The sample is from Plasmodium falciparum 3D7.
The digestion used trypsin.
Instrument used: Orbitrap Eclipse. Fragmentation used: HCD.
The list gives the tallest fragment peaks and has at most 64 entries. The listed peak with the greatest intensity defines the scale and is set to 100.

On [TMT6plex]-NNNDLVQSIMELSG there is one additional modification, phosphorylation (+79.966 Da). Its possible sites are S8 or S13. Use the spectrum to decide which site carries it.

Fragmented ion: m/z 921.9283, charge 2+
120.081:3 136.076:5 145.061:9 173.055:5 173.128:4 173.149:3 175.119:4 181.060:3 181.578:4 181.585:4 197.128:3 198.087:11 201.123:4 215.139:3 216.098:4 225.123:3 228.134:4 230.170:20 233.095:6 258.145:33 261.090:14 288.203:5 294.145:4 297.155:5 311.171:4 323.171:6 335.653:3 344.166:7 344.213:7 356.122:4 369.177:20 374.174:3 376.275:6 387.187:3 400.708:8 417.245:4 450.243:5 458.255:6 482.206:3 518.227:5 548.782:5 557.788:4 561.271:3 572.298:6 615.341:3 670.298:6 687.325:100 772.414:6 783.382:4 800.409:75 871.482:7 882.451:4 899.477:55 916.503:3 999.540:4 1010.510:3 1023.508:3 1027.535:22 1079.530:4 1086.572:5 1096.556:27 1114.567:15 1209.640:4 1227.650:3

y3+ at 356.122, b8+ at 1114.567 and b9+ at 1227.650 can be matched with the modification on S13, but not with it on S8. Site: S13. Peptide: [TMT6plex]-NNNDLVQSIMELS[Phospho]G.

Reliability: 0.99
Labelled peaks:
  687.33 b4+
  800.41 b5+
  899.48 b6+
  258.15 y3-H3PO4+
  1096.56 b8-H2O+
  1027.54 b7+
  230.17 cleaved tag
  1114.57 b8+
  261.09 internal ME
  198.09 internal QS-H2O
  145.06 y2-H3PO4+
  871.48 a6+
  344.21 b1+
  670.30 b4-NH3+
  572.30 b3+
  458.26 b2+
  772.41 a5+
  233.10 internal ME-CO
  1086.57 a8+
  518.23 y5-H3PO4+
  783.38 b5-NH3+
  228.13 internal VQ
  882.45 b6-NH3+
  356.12 y3+
  201.12 internal SI
  216.10 internal QS
  173.13 internal SI-CO
  1209.64 b9-H2O+
  999.54 a7+
  387.19 y4-H3PO4+
  1227.65 b9+
  374.17 internal IME
  1010.51 b7-NH3+